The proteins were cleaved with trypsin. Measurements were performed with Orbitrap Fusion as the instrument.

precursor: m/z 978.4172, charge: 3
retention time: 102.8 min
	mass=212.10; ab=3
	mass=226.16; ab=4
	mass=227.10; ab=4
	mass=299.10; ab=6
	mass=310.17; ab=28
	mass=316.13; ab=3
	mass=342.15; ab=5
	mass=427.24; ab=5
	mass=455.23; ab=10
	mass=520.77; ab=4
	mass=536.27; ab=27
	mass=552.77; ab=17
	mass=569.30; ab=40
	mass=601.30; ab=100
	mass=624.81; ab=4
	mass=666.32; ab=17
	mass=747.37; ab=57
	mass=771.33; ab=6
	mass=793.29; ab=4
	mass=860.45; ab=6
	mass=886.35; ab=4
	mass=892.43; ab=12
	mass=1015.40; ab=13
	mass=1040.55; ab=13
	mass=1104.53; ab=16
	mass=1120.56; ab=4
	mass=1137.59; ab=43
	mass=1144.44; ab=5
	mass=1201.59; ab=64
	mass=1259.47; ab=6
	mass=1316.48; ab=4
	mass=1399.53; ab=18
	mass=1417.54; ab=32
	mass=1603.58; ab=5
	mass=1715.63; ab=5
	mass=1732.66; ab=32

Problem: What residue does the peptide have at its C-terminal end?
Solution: K = lysine.

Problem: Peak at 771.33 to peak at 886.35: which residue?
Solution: The step is 115.02; aspartate (D) has residue mass 115.03 and matches it.

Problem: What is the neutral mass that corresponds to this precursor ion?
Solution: Evaluating 3 × (m/z − 1.00728) gives 2932.230 Da.

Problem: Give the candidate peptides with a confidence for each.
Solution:
1. KPEDWDDEEDGTWEPPM[+15.9949]IPNPEYK | 99%

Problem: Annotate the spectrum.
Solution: 212.10 int. PN, 226.16 b2, 227.10 b4-NH3²⁺, 310.17 y2, 316.13 int. WE, 342.15 int. PPM[+15.9949], 455.23 int. PPM[+15.9949]I, 520.77 y9-CH4SO²⁺, 536.27 y4, 552.77 y9²⁺, 569.30 y10-CH4SO²⁺, 601.30 y10²⁺, 666.32 int. PPM[+15.9949]IPN, 747.37 y6, 771.33 b6, 860.45 y7, 886.35 b7, 1015.40 b8, 1040.55 y9-CH4SO, 1104.53 y9, 1137.59 y10-CH4SO, 1144.44 b9, 1201.59 y10, 1259.47 b10, 1316.48 b11, 1399.53 b12-H2O, 1417.54 b12, 1715.63 b14-NH3, 1732.66 b14

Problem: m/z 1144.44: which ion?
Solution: Ion: b9. m/z: 1144.44. Corresponds to the first 9 residues (KPEDWDDEE), charge 1+.